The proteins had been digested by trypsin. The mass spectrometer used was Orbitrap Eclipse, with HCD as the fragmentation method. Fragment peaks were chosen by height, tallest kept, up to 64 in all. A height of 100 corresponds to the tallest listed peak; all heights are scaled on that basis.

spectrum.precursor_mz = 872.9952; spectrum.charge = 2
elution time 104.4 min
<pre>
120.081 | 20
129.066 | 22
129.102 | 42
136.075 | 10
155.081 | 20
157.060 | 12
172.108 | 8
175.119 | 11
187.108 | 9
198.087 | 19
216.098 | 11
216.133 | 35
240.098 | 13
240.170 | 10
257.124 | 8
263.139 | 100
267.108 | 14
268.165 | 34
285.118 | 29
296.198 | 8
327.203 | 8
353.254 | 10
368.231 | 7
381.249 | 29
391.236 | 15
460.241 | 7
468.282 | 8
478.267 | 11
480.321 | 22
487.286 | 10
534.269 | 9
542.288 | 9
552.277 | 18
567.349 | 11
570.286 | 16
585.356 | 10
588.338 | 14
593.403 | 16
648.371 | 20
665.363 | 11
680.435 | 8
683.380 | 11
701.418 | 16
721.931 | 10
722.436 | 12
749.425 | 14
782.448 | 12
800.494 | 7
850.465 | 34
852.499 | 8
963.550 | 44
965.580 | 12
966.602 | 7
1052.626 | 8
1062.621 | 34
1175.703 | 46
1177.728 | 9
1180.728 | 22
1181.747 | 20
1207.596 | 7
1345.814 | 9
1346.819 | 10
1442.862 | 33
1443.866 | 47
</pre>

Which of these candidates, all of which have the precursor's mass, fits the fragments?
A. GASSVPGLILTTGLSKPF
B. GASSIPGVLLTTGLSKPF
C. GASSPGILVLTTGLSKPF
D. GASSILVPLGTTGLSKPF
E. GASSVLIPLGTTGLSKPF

C.

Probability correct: 99%
Explained peaks: 120.081 is Imm-F, 129.066 is b(2), 155.081 is int. PG, 198.087 is b(3)-H2O, 216.098 is b(3), 216.133 is int. SK, 263.139 is y(2), 268.165 is int. PGI, 285.118 is b(4)-H2O, 381.249 is int. PGIL, 391.236 is y(3), 478.267 is y(4), 480.321 is int. PGILV, 552.277 is b(7)-H2O, 570.286 is b(7), 593.403 is int. PGILVL, 648.371 is y(6), 665.363 is b(8)-H2O, 683.380 is b(8), 721.931 is y(14)++, 722.436 is y(14)++ iso1, 749.425 is y(7), 782.448 is b(9), 850.465 is y(8), 963.550 is y(9), 1062.621 is y(10), 1175.703 is y(11), 1345.814 is y(13), 1346.819 is y(13) iso1, 1442.862 is y(14), 1443.866 is y(14) iso1